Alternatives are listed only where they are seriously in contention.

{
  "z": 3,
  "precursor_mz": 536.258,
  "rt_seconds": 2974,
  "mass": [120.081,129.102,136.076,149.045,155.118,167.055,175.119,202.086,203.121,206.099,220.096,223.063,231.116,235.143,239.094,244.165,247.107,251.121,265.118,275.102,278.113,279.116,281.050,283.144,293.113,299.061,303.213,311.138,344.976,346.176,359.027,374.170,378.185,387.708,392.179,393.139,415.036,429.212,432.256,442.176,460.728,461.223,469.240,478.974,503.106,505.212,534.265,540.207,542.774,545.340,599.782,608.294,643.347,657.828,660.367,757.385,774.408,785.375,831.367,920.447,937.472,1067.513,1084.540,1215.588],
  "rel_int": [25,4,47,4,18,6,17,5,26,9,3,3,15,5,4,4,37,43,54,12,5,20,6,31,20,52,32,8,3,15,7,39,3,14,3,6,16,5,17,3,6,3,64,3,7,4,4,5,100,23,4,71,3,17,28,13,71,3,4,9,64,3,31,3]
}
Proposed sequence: EYVMFYNDIEKR (prob. 99%)
Mods: none; Calculated monoisotopic mass: 1605.7497 Da; Bond coverage: 10 of 11; Organism: Homo sapiens; Order not fixed by the main ion series: E1-Y2
Matched peaks: 120.08 -> imm. F | 136.08 -> imm. Y | 175.12 -> y1 | 203.12 -> int. VM-CO | 231.12 -> int. VM | 251.12 -> int. MF-CO | 265.12 -> a2 | 275.10 -> b2-H2O | 278.11 -> int. YN | 279.12 -> int. MF | 283.14 -> int. FY-CO | 293.11 -> b2 | 303.21 -> y2 | 311.14 -> int. FY | 374.17 -> b3-H2O | 378.19 -> int. VMF | 387.71 -> y6++ | 392.18 -> b3 | 393.14 -> int. YND | 432.26 -> y3 | 442.18 -> int. MFY | 460.73 -> y7-NH3++ | 469.24 -> y7++ | 505.21 -> b4-H2O | 534.27 -> y8-NH3++ | 540.21 -> int. FYND | 542.77 -> y8++ | 545.34 -> y4 | 599.78 -> y9-NH3++ | 608.29 -> y9++ | 657.83 -> y10++ | 660.37 -> y5 | 757.39 -> y6-NH3 | 774.41 -> y6 | 920.45 -> y7-NH3 | 937.47 -> y7 | 1067.51 -> y8-NH3 | 1084.54 -> y8 | 1215.59 -> y9

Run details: This sample is of Homo sapiens origin. The method of fragmentation was HCD.